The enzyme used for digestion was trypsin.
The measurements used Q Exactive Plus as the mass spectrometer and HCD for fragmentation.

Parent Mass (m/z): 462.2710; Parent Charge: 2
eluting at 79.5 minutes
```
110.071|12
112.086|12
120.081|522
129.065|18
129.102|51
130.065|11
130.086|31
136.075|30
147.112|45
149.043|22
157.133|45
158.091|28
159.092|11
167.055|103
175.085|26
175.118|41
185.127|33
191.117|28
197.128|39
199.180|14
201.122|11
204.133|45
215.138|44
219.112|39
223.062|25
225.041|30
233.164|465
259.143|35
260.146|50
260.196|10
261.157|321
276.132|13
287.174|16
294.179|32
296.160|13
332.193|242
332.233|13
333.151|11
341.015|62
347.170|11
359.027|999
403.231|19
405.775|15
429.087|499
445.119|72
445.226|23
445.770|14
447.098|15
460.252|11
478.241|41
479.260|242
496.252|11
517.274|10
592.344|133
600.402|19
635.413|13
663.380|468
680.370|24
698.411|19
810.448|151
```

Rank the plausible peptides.
LFAIFAGGK
Estimated probability: 99%

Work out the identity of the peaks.
120.081: imm(F) | 129.065: int. AG | 129.102: y1-H2O+ | 130.086: y1-NH3+ | 147.112: y1+ | 157.133: int. AI-CO | 185.127: int. AI | 191.117: int. FA-CO | 204.133: y2+ | 219.112: int. FA | 233.164: a2+ | 261.157: b2+ | 276.132: int. FAG | 332.193: b3+ | 333.151: int. FAGG | 403.231: int. AIFA | 479.260: y5+ | 592.344: b5+ | 663.380: b6+ | 810.448: y8+

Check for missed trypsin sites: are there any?
Missed sites: 0.

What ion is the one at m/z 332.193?
m/z 332.193 is identified as b3+, representing the first 3 residues (LFA), charge 1+.

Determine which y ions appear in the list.
y1, y2, y5 and y8.